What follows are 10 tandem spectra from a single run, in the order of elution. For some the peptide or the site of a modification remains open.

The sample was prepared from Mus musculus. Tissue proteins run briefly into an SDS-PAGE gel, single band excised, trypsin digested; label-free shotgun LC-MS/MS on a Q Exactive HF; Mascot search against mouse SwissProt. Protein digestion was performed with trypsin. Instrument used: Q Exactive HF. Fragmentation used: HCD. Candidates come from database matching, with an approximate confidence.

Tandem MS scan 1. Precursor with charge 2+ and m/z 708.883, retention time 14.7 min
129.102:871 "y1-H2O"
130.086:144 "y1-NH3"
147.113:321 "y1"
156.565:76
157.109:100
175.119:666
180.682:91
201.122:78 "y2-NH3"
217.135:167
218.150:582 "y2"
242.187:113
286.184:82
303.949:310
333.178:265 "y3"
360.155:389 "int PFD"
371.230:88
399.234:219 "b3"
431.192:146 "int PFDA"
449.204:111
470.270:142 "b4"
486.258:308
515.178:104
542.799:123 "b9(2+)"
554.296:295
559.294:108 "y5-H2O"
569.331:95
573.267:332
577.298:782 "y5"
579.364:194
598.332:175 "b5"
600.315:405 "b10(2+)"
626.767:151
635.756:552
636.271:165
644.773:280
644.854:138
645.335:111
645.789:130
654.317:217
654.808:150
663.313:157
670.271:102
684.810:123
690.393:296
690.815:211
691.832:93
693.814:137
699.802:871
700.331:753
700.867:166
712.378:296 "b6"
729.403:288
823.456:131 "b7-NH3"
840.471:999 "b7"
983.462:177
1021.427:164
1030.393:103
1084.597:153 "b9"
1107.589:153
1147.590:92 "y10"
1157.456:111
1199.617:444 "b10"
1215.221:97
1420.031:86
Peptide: RIEAQNKPFDAK - 0.99
Share of listed intensity explained: 43%; Specificity: one end was not made by the enzyme; Order not shown by the fragments: R1-I2, P8-F9

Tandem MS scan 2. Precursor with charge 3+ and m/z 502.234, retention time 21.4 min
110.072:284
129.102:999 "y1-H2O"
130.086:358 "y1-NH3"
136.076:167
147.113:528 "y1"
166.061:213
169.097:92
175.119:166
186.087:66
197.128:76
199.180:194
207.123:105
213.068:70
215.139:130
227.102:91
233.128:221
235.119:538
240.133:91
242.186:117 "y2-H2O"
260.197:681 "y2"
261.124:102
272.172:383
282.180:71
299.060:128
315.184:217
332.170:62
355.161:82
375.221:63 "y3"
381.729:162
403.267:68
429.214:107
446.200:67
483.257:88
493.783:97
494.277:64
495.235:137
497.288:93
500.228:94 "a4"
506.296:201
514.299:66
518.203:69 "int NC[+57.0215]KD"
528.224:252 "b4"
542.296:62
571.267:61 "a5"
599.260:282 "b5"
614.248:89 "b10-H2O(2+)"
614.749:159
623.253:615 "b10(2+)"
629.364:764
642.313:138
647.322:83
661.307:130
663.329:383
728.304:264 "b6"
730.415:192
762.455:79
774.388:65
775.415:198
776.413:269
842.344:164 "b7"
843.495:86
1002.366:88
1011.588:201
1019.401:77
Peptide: C[+39.9949]REVAENC[+57.0215]KDIK - 0.70

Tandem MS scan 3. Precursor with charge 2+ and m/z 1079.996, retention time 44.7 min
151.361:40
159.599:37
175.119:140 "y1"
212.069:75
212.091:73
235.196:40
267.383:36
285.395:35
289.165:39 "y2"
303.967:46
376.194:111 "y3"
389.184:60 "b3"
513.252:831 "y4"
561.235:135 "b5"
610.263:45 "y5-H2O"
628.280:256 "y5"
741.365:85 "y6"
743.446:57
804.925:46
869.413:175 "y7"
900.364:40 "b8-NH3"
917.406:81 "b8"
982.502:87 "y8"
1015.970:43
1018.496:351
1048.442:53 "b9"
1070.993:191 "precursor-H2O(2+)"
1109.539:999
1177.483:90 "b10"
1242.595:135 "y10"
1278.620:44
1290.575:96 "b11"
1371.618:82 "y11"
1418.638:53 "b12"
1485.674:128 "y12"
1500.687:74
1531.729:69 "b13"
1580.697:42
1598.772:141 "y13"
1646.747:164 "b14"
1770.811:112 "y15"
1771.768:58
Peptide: KMEGDLNEMEIQLN[+0.9840]HSNR - 0.99
Share of listed intensity explained: 62%; Order not shown by the fragments: K1-E3, G4-D5

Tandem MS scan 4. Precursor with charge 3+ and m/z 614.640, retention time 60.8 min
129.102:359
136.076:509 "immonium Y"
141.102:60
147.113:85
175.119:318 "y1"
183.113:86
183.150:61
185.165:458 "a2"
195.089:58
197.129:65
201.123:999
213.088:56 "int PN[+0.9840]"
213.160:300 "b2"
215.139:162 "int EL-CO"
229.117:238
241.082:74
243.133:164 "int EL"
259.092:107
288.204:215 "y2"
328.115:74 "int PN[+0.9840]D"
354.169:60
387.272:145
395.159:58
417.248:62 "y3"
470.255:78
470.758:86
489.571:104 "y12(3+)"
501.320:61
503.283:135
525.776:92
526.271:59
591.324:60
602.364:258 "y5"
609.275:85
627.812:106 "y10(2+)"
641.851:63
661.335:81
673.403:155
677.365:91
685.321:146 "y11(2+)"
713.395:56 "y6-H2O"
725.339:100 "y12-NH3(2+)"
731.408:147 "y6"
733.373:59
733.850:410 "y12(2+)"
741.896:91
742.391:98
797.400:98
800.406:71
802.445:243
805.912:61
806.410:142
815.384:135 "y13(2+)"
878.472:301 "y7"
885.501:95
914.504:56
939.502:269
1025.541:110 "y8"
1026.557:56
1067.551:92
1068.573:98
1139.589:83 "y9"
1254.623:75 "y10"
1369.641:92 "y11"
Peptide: VLYPN[+0.9840]DNFFEGKELR - 0.98
Share of listed intensity explained: 47%; Order not shown by the fragments: V1-L2, G11-K12

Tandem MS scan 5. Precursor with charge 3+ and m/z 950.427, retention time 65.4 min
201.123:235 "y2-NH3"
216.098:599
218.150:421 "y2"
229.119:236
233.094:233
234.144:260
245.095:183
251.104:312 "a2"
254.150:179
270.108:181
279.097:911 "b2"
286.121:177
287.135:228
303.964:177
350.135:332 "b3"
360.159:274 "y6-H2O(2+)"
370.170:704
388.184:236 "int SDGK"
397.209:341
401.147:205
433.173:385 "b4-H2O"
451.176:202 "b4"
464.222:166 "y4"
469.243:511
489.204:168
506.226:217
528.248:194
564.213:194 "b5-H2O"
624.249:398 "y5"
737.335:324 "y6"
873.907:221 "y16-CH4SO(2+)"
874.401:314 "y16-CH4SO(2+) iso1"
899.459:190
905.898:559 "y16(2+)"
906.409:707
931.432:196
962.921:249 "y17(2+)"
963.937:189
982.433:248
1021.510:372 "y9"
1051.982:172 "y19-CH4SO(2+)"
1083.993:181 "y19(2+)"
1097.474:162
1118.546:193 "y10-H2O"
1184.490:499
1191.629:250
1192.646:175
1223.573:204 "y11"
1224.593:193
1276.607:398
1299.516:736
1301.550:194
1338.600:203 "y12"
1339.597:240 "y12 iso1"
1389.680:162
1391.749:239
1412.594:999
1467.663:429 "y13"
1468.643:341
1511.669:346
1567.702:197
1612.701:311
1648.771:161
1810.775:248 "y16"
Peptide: YDATMVEINPM[+15.9949]VEDSDGKVLC[+57.0215]MDAK at M+2 - 0.90; alternatively YDATMVEINP[+15.9949]MVEDSDGKVLC[+57.0215]MDAK at M+2 - 0.10
The fragments leave the site open.
Share of listed intensity explained: 41%; Order not shown by the fragments: Y1-D2, M5-V6, E7-I8, P10-V12, S15-D16, G17-V19, M22-D23, A24-K25

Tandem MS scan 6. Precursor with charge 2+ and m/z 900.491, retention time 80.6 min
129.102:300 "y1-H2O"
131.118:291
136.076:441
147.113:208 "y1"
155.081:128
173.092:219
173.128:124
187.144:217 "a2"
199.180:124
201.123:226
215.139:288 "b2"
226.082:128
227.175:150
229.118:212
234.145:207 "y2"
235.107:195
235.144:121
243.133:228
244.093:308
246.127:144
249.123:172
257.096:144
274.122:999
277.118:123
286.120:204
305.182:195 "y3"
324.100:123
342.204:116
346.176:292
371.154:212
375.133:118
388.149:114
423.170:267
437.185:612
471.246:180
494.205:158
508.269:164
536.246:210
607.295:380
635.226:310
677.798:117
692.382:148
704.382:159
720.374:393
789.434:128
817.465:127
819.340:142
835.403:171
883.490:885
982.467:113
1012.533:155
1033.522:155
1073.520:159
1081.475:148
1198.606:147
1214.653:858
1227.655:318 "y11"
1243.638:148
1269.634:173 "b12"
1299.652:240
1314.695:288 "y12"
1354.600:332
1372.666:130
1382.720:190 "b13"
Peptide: TLASLSPETSLFIIASK with a sodium ion in place of a proton (+21.982 Da) (unlocalised) - 0.40

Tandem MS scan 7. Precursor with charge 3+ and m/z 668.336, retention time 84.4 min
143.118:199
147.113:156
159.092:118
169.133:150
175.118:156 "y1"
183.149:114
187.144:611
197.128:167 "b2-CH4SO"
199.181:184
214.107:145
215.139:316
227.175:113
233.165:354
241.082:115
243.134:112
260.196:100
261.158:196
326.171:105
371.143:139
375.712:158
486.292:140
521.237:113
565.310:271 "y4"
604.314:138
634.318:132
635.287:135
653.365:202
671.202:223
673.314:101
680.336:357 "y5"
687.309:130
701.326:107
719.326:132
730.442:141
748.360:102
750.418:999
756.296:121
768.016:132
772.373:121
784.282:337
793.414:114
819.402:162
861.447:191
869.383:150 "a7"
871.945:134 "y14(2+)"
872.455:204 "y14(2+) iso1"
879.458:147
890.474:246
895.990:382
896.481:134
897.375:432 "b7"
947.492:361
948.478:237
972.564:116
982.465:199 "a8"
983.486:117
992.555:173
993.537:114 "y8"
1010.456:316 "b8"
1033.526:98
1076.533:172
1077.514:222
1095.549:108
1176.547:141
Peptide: M[+15.9949]IDDEVRILISDAYRR plus a sodium ion in place of a proton (+21.982 Da), site not determined - 0.30

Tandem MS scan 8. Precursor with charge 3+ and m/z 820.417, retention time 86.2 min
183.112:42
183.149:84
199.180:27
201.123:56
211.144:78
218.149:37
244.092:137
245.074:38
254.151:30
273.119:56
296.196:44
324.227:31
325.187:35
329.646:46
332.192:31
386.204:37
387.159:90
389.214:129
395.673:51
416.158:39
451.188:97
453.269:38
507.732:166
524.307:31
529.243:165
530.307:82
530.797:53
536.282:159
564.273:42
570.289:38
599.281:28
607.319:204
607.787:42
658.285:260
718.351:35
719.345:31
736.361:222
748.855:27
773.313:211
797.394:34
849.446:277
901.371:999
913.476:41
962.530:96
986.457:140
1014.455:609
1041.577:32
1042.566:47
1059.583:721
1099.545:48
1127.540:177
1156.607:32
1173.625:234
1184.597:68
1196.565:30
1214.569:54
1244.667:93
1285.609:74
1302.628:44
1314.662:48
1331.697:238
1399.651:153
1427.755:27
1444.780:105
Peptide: unknown

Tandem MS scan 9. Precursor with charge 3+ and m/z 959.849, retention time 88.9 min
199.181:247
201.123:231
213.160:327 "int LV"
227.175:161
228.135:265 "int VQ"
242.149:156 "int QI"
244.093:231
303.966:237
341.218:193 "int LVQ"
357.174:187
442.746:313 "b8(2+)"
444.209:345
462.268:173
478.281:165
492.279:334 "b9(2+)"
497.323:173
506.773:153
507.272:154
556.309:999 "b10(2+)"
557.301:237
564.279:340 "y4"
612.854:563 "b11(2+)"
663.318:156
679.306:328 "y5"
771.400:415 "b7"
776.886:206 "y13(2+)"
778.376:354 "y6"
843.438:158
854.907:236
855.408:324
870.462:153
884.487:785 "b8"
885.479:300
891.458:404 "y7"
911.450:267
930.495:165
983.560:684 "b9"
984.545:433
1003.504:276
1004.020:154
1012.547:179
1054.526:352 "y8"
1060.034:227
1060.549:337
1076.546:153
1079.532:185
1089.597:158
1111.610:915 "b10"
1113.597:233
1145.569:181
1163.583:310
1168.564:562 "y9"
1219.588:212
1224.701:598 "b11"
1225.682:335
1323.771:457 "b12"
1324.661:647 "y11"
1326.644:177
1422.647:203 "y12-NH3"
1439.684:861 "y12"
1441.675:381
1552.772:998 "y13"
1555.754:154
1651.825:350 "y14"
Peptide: IGRSEVELVQIVIDGVNYLVDC[+57.0215]EKK at M+2 - 0.99
Share of listed intensity explained: 60%; Order not shown by the fragments: I1-E7, G15-V16, C22-K25

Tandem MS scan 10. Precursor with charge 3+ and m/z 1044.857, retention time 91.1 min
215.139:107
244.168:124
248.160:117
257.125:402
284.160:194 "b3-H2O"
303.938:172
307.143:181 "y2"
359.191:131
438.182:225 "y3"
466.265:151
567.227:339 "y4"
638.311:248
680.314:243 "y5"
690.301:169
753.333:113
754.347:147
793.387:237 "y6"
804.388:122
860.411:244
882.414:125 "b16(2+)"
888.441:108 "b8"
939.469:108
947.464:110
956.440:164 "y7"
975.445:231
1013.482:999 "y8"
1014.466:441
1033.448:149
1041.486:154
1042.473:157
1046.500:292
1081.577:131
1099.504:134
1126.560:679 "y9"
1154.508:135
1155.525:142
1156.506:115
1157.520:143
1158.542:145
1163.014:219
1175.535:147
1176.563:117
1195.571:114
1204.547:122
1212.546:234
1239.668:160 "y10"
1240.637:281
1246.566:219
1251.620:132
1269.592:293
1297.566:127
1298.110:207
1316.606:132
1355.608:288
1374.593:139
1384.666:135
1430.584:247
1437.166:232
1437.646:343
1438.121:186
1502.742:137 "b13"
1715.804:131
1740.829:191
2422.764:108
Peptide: TTVSLEWARPVFDGGM[+15.9949]EIIGYIIEMC[+57.0215]K at M+1 - 0.85
Share of listed intensity explained: 29%; Order not shown by the fragments: T1-A8, R9-D13, G14-M16, C26-K27